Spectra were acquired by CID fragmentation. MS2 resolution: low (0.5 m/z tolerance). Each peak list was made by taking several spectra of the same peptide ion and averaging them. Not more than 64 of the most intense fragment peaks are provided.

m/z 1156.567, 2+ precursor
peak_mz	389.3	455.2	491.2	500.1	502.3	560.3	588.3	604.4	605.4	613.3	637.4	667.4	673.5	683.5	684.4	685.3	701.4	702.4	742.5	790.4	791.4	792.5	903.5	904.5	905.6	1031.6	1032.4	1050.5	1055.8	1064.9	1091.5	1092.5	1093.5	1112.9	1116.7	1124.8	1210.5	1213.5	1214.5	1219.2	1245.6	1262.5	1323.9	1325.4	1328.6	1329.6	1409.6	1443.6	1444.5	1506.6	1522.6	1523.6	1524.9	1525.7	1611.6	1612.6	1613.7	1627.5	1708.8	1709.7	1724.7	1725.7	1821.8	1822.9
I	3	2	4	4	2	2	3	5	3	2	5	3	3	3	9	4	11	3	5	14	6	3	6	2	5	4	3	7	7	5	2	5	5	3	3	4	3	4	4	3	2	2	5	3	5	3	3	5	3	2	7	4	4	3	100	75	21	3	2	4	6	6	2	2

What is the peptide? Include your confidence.
LAQM(ox)QIPADDYFIWITGEGK (confident)

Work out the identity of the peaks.
1611.6 [y14], 1612.6 [y14 13C], 790.4 [y7], 701.4 [b6], 684.4 [b6-17], 1050.5 [y9], 1522.6 [b13], 1724.7 [y15], 791.4 [y7 13C], 1725.7 [y15 13C], 903.5 [y8], 604.4 [y6], 1443.6 [y12], 1328.6 [y11], 491.2 [y5], 1213.5 [y10], 1523.6 [b13 13C], 685.3 [b6-17 13C], 683.5 [b6-18], 702.4 [b6 13C], 1329.6 [y11 13C], 588.3 [b5], 1409.6 [b12], 1444.5 [y12 13C], 1245.6 [b11-17], 1821.8 [b15], 1822.9 [b15 13C], 1708.8 [b14], 904.5 [y8 13C], 560.3 [a5], 1262.5 [b11]

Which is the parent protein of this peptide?
NADPH-dependent ferric-chelate reductase (yqjH, Q46871), residues 207 to 226.

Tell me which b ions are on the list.
b5, b6, b11, b12, b13, b14 and b15.

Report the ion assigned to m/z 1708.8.
The annotation at m/z 1708.8 is b14, which stands for the first 14 residues (LAQMQIPADDYFIW), charge 1+.

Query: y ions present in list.
y5, y6, y7, y8, y9, y10, y11, y12, y14 and y15.